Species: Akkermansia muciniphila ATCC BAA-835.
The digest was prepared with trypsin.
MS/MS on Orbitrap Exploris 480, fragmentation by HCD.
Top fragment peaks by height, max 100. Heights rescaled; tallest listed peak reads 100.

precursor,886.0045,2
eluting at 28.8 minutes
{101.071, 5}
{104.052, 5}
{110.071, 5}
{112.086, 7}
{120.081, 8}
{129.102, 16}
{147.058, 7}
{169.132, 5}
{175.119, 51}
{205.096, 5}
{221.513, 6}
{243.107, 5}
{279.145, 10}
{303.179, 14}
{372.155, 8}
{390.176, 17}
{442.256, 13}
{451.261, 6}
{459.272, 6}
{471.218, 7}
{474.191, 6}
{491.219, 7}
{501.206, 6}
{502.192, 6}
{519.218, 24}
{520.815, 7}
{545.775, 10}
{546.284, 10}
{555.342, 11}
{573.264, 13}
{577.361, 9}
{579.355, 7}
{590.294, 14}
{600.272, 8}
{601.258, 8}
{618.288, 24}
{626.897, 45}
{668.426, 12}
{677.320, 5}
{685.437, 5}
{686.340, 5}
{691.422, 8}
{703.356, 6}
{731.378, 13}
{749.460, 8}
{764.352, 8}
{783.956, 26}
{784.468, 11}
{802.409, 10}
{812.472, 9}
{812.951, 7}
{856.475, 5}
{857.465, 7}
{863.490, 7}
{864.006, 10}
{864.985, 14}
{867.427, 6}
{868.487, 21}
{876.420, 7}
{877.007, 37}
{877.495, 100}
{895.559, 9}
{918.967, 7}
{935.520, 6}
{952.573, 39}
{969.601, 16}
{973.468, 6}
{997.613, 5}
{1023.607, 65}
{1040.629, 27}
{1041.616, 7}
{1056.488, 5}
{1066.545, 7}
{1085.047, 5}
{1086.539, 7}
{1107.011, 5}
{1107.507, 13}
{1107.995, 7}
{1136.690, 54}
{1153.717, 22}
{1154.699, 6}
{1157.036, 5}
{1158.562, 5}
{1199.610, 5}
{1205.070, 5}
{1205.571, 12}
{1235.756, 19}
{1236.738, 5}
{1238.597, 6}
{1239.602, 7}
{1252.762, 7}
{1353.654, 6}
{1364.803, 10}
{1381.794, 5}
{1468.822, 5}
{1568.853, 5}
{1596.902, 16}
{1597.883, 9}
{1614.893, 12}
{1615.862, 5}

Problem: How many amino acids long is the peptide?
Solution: Residue count: 16.

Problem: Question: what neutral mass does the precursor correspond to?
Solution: 1769.994 Da, i.e. (m/z − 1.00728) × 2.

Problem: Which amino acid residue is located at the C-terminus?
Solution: Arginine (R)

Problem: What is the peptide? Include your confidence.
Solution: FGGQEVIAGNIIIRQR
Est. probability: 0.99

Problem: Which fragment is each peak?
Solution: 101.071: Imm-Q, 112.086: Imm-R-NH3, 120.081: Imm-F, 175.119: y1, 205.096: b2, 243.107: int GGQ, 303.179: y2, 390.176: b4, 442.256: y3-NH3, 459.272: y3, 501.206: b5-H2O, 502.192: b5-NH3, 519.218: b5, 520.815: y9^2, 555.342: y4-NH3, 577.361: y10^2, 590.294: a6, 600.272: b6-H2O, 601.258: b6-NH3, 618.288: b6, 626.897: y11^2, 668.426: y5-NH3, 685.437: y5, 691.422: y12^2, 731.378: b7, 783.956: y14^2, 802.409: b8, 812.472: y15^2, 877.007: precursor-H2O^2, 877.495: precursor-NH3^2, 895.559: y7-NH3, 952.573: y8-NH3, 969.601: y8, 973.468: b10, 1023.607: y9-NH3, 1040.629: y9, 1086.539: b11, 1136.690: y10-NH3, 1153.717: y10, 1235.756: y11-NH3, 1252.762: y11, 1364.803: y12-NH3, 1468.822: b14, 1596.902: b15

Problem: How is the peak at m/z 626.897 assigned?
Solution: The signal at m/z 626.897 corresponds to y11^2, namely the last 11 residues (VIAGNIIIRQR), charge 2+.